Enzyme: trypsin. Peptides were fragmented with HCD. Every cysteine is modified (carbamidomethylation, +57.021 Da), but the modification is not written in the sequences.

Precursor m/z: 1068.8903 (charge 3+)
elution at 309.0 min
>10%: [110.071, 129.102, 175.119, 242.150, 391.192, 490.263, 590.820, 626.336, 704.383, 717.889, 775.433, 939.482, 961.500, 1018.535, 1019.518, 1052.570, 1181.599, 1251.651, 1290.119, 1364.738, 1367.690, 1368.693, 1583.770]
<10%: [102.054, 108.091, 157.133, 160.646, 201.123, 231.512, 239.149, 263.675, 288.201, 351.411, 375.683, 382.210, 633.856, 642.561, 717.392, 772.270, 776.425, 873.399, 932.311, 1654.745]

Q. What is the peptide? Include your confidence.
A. {"VRPQSEELLQALSVADTSVYGWATLVSER": "99%"}

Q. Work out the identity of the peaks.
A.
102.054 immonium E
175.119 y1
201.123 int. LS
239.149 b2-NH3
242.150 int. LQ
391.192 y3
490.263 y4
590.820 b10^2
626.336 b11^2
704.383 y6
717.392 b13-H2O^2
717.889 b13-NH3^2
775.433 y7
939.482 b8
961.500 y8
1018.535 y9
1052.570 b9
1181.599 y10
1251.651 b11
1364.738 b12
1367.690 y12
1368.693 y12 isotope
1583.770 y14

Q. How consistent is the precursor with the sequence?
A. The error is +0.9 ppm, given a calculated m/z of 1068.8894.

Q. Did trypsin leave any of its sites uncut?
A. No site was missed.

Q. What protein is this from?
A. Nuclear pore membrane glycoprotein 210-like (NUP210L, Q5VU65), residues 1652 to 1680.

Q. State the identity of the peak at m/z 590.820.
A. The m/z 590.820 peak is b10^2, meaning the first 10 residues (VRPQSEELLQ), charge 2+.